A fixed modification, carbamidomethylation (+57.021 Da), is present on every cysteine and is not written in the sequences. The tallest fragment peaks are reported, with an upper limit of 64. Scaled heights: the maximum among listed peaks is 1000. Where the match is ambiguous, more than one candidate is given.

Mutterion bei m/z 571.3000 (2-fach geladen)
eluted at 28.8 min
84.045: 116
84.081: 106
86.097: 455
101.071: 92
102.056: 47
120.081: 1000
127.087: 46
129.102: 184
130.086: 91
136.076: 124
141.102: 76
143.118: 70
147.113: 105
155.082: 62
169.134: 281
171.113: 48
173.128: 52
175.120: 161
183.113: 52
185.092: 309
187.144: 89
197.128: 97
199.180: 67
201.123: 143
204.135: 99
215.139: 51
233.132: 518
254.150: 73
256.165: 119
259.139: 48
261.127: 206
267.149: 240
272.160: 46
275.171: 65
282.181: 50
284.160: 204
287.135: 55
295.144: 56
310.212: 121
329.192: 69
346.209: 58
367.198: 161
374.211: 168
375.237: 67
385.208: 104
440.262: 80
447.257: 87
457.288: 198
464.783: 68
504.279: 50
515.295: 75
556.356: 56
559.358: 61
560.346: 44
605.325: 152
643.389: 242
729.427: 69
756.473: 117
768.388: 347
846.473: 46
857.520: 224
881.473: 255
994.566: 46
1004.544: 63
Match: M[Oxidation]LLYTEVTR (99%)
Modified residues: oxidation on M1 | Molecular formula: C50H84N12O16S | Monoisotopic mass: 1140.5849 Da | Explained intensity: 34% | Protein: Rab GDP dissociation inhibitor (GDI2, A0ABI7Y7N5) | Location: 90-98 | Taxon: Felis catus
Fragment matches:
  175.120 y1
  375.237 y3
  504.279 y4
  605.325 y5
  768.388 y6
  881.473 y7
  994.566 y8
  261.127 b2
  374.211 b3
  259.139 y2-NH3
  197.128 b2-CH4SO
  310.212 b3-CH4SO
  233.132 a2
  84.045 imm. E-H2O
  86.097 imm. L/I
  102.056 imm. E
  136.076 imm. Y
Likely interfering peptide: FFTGQITAAGK (2+), giving y1 147.113, y2 204.135, y3 275.171, b2 295.144, y4 346.209, y5 447.257, y9 846.473

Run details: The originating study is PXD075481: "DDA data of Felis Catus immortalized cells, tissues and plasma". The sample analysed here came from Felis catus. Recorded for this sample: material: brain tissue; health: healthy. Digestion: trypsin. Fragment spectra were generated by HCD and measured on Q Exactive HF.